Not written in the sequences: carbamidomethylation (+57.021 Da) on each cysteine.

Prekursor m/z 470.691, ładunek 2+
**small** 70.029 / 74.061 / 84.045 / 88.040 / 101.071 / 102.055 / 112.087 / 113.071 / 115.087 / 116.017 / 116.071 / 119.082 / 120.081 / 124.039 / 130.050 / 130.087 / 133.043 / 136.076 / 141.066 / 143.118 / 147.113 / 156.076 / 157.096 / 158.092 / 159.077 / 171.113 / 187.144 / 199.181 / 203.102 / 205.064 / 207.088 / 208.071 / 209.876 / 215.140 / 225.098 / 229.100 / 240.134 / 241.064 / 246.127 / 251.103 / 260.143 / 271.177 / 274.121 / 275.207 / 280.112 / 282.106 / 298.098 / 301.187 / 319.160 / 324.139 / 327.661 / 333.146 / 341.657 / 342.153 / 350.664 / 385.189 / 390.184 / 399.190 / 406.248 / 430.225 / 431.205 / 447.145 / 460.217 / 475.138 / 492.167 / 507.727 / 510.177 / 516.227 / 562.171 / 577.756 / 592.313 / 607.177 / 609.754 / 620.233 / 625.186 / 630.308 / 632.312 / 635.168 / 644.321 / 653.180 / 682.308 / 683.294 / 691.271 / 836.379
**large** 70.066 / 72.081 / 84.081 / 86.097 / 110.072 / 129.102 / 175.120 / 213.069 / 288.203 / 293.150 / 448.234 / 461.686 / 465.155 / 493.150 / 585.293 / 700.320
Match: CTCACIR
P(correct): 80%
Annotated peaks: 175.120: y1 | 288.203: y2 | 448.234: y3 | 260.143: y4²⁺ | 493.150: b4 | 653.180: b5 | 158.092: y1-NH3 | 271.177: y2-NH3 | 430.225: y3-H2O | 431.205: y3-NH3 | 475.138: b4-H2O | 635.168: b5-H2O | 133.043: a1 | 465.155: a4 | 625.186: a5 | 461.686: precursor-H2O²⁺ | 74.061: imm. T | 86.097: imm. L/I | 112.087: imm. R-NH3

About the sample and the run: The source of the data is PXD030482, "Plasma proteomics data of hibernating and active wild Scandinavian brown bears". The biological source of the sample is Ursus arctos arctos. The sample: material: blood plasma (EDTA); extract: 50K MWCO filter permeate. Digestion was done with trypsin. These are HCD spectra acquired on Q Exactive HF.